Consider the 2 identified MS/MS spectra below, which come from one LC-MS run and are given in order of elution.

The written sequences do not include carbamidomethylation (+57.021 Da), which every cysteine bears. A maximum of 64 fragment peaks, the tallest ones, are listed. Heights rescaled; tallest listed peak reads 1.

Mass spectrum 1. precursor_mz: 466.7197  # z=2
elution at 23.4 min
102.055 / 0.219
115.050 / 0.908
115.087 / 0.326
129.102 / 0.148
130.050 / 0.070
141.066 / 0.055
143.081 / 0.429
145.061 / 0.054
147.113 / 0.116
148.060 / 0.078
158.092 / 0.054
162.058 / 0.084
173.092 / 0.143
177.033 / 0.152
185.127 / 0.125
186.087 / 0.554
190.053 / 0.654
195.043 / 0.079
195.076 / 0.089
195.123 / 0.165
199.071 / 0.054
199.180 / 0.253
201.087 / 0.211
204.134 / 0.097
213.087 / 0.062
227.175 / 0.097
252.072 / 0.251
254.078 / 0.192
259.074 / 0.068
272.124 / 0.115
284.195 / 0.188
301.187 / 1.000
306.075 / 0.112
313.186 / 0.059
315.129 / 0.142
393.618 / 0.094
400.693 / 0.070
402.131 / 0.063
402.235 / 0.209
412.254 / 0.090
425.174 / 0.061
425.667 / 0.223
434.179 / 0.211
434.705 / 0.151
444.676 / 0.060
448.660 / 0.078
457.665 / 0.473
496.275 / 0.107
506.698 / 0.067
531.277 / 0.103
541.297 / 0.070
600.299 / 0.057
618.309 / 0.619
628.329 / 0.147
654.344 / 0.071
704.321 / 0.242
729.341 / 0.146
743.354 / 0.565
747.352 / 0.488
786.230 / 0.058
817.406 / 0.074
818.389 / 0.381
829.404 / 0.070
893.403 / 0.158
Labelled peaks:
ion	m/z
y1 +K	147.113
y2 +G	204.134
y3 +P	301.187
y4 +T	402.235
y5 +E	531.277
y6 +S	618.309
y7 +E	747.352
y8 +A	818.389
b1 +(carb)-A	115.050
b2 +A	186.087
b3 +E	315.129
y1-H2O	129.102
y6-H2O	600.299
y7-H2O	729.341
y8-H2O++	400.693
a2	158.092
Imm-E	102.055
First choice: (carb)-AAESETPGK
How sure: confident
Mass error: +0.2 ppm
Protein's organism: Homo sapiens

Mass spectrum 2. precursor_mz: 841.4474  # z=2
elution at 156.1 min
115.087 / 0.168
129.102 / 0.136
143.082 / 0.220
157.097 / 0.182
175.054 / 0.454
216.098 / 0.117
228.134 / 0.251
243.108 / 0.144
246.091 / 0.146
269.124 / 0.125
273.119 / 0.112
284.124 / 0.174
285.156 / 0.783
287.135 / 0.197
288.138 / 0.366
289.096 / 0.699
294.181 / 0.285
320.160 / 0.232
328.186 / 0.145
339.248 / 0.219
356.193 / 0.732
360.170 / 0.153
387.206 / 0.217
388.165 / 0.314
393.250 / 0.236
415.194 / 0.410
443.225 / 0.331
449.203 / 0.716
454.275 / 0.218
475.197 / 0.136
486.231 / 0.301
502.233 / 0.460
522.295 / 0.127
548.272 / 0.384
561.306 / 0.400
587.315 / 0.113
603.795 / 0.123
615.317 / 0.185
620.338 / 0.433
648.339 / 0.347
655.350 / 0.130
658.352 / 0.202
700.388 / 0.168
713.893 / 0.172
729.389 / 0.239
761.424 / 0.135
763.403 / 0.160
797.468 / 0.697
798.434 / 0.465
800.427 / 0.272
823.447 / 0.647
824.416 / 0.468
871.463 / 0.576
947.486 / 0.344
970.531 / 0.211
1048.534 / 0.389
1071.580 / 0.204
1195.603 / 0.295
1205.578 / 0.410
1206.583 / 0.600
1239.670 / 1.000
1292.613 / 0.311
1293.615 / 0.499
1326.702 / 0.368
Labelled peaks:
ion	m/z
y7	587.315
y8 +A	658.352
y9 +A	729.389
y10 +A	800.427
y11 +A	871.463
y12 +V	970.531
y13 +T	1071.580
y15 +PA	1239.670
y15++	620.338
y16 +S	1326.702
y19++ +AGA	763.403
b1 +(carb)-L	157.097
b2 +A	228.134
b3 +G	285.156
b4 +A	356.193
b5 +S	443.225
a1	129.102
internal GAS	216.098
internal AGSG	273.119
internal AGAS	287.135
First choice: (carb)-LAGASPATVAAAAAAGSGPK
How sure: confident
Mass error: +0.4 ppm
Protein's organism: Homo sapiens

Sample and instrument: Source species: Homo sapiens. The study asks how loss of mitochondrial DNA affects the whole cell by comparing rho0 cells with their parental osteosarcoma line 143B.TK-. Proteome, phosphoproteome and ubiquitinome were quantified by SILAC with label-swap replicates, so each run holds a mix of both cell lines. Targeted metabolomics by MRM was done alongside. Recorded for this sample: material: cells; strain: 143B.TK- and its rho0 derivative (mixed); method: SILAC labelling, Q Exactive; silac mix: rho0 cells versus parental 143B.TK- cells. The peptides come from proteins digested with trypsin. Spectra were acquired by HCD fragmentation.